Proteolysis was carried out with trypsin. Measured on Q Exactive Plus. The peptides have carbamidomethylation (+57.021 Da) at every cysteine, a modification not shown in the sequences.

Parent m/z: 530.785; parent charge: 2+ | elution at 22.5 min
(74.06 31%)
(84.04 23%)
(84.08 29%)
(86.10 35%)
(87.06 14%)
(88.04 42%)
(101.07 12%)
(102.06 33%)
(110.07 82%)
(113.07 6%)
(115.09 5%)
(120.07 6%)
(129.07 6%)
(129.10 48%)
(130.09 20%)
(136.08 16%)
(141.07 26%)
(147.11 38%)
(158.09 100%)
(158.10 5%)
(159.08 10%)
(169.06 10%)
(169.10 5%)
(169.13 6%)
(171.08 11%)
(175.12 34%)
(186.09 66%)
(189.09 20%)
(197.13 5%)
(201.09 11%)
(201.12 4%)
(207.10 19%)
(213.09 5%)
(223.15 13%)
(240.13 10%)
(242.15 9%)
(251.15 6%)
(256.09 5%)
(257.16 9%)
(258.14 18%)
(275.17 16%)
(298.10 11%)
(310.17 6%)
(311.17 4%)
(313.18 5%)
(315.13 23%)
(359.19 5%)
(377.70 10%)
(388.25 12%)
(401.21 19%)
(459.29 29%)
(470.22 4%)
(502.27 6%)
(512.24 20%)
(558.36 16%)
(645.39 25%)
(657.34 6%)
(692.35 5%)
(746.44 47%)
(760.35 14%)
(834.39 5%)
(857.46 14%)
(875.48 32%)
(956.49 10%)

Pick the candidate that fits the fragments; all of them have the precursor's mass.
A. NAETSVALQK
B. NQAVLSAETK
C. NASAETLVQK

A
Matched b and y ions: 10 for A, 1 for B and 4 for C.

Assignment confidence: 99%
What each peak is: 147.11 y1, 275.17 y2, 388.25 y3, 459.29 y4, 558.36 y5, 645.39 y6, 746.44 y7, 875.48 y8, 186.09 b2, 315.13 b3, 129.10 y1-H2O, 130.09 y1-NH3, 257.16 y2-H2O, 258.14 y2-NH3, 857.46 y8-H2O, 169.06 b2-NH3, 298.10 b3-NH3, 87.06 a1, 158.09 a2, 171.08 internal TS-H2O, 189.09 internal TS, 201.09 internal AE, 242.15 internal LQ, 313.18 internal ALQ, 359.19 internal TSVA, 74.06 immonium T, 84.04 immonium E-H2O, 84.08 immonium K-NH3, 86.10 immonium L/I, 101.07 immonium Q, 102.06 immonium E